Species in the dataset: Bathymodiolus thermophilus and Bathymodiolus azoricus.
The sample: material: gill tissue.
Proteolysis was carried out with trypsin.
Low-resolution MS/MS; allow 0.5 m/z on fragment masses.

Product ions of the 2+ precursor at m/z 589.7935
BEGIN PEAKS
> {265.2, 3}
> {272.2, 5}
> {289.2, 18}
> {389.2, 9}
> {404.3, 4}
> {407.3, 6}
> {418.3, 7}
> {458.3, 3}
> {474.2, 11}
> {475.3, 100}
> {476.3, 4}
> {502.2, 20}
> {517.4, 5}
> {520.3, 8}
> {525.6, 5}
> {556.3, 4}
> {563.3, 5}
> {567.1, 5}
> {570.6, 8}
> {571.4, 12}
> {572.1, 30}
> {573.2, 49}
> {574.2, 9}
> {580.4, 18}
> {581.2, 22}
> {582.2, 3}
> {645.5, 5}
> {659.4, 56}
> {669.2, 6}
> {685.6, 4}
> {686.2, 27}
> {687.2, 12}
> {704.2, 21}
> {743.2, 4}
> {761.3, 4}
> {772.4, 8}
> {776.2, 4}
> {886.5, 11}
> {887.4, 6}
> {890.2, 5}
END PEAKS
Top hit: EYNLALGENR
Assignment confidence: 99%
Molecular formula: C50H79N15O18 | Theoretical neutral mass: 1177.5728 Da | Matched intensity: 74% | Bonds covered: 6 of 9 | Precursor neutral mass: 1177.572 Da | Order not shown by the fragments: E1-Y2, A5-L6, N9-R10
Fragment ions:
BEGIN PEAKS
> {265.2, 3} a2+
> {272.2, 5} y2-NH3+
> {289.2, 18} y2+
> {389.2, 9} b3-H2O+
> {404.3, 4} ?
> {407.3, 6} b3+
> {418.3, 7} y3+
> {458.3, 3} y4-NH3+
> {474.2, 11} ?
> {475.3, 100} y4+
> {476.3, 4} y4+ isotope
> {502.2, 20} b4-H2O+
> {517.4, 5} ?
> {520.3, 8} b4+
> {525.6, 5} ?
> {556.3, 4} ?
> {563.3, 5} a5+
> {567.1, 5} ?
> {570.6, 8} ?
> {571.4, 12} y5-NH3+
> {572.1, 30} ?
> {573.2, 49} b5-H2O+
> {574.2, 9} b5-H2O+ isotope
> {580.4, 18} ?
> {581.2, 22} ?
> {582.2, 3} ?
> {645.5, 5} ?
> {659.4, 56} y6+
> {669.2, 6} ?
> {685.6, 4} ?
> {686.2, 27} b6-H2O+
> {687.2, 12} b6-H2O+ isotope
> {704.2, 21} b6+
> {743.2, 4} ?
> {761.3, 4} b7+
> {772.4, 8} y7+
> {776.2, 4} ?
> {886.5, 11} y8+
> {887.4, 6} y8+ isotope
> {890.2, 5} ?
END PEAKS